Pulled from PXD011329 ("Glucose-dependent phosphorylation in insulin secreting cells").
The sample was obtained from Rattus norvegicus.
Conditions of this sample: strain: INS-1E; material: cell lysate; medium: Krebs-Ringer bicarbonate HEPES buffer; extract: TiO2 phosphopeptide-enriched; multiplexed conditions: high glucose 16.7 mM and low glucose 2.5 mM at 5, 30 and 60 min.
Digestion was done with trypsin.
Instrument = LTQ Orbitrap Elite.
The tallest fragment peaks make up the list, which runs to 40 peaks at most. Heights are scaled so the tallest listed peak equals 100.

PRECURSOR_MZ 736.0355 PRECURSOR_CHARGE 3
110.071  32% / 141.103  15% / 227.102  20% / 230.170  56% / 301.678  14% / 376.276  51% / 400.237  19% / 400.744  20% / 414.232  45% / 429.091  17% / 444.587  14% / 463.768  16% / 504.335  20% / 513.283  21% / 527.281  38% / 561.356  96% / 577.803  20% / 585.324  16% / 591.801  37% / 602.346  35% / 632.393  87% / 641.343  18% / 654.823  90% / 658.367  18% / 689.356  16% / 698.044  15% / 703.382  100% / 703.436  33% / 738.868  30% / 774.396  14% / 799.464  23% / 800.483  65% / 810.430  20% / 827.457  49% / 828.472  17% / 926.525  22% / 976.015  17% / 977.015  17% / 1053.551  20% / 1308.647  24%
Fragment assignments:
ion	m/z
parent-H3PO4³⁺	703.38
y3	561.36
b10-H3PO4²⁺	654.82
y4	632.39
y6	800.48
cleaved tag	230.17
y1	376.28
b5	827.46
b5²⁺	414.23
b7²⁺	527.28
b8²⁺	591.80
b3	602.35
y5	703.44
b12-H3PO4²⁺	738.87
b10-H3PO4	1308.65
a5	799.46
y8-H3PO4	926.53
b5-NH3	810.43
y2	504.34
b7	1053.55
internal EP	227.10
y6²⁺	400.74
b3-NH3	585.32
y8-H3PO4²⁺	463.77
b3²⁺	301.68
Putative peptide: [TMT6plex]-RSEPQPEEGS[Phospho]PAAGQK[TMT6plex]
Chance of being right: 0.99
Modifications: a TMT 6/10/11-plex tag on the N-terminus, phosphorylation on S10 and a TMT 6/10/11-plex tag on K16
Molecular formula: C84[13C]8H151N24[15N]2O34P
Calculated monoisotopic mass: 2205.0833 Da
Mass error: +0.6 ppm
Explained intensity: 79%
Backbone bonds with an ion: 10 of 15
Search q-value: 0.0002
Protein's organism: Rattus norvegicus